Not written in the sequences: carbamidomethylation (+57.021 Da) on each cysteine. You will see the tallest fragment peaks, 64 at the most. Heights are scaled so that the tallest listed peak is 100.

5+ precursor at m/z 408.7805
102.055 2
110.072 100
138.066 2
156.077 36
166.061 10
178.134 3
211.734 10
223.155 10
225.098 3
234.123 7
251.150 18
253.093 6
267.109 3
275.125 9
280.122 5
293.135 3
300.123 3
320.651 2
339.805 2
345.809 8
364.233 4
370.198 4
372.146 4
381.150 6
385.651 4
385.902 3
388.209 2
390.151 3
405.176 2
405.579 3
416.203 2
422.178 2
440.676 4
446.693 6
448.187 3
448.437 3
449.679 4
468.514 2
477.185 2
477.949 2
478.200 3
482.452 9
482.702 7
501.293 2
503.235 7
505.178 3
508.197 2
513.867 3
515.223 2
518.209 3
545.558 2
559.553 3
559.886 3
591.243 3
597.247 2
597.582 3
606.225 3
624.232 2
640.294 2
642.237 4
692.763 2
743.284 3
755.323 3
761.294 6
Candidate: IHIHHDHDHHSDHEHH
Certainty: 99%
Mods: none
Chemical formula: C86H114N34O26
Precursor error: +0.9 ppm
Intensity explained: 73%
Cleavages seen: 10 of 15
Observed mass: 2038.866 Da
Explained peaks:
  110.07 imm(H)
  156.08 y1
  251.15 b2
  223.16 a2
  275.13 y2-H2O
  345.81 y8^3
  503.24 b8^2
  381.15 y6^2
  253.09 internal-HD
  761.29 y6
  280.12 y4^2
  449.68 y7^2
  372.15 y6-H2O^2
  440.68 y7-H2O^2
  364.23 b3
  505.18 internal-HDHD
  225.10 internal-HS
  559.89 y13^3+i
  743.28 y6-H2O
  513.87 y12^3
  390.15 internal-HHD
  267.11 internal-HE
  597.58 y14^3+i
  300.12 y7^3
  559.55 y13^3
  518.21 y8^2
  293.14 y2
  388.21 internal-HIH
  422.18 y3
  501.29 b4
  597.25 y14^3
  477.19 internal-DHHS
  640.29 b10^2
  692.76 y11-H2O^2
  138.07 y1-H2O
  102.06 imm(E)
  405.18 prec-H2O^5

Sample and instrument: Sample origin: Homo sapiens. Fragmentation method: HCD.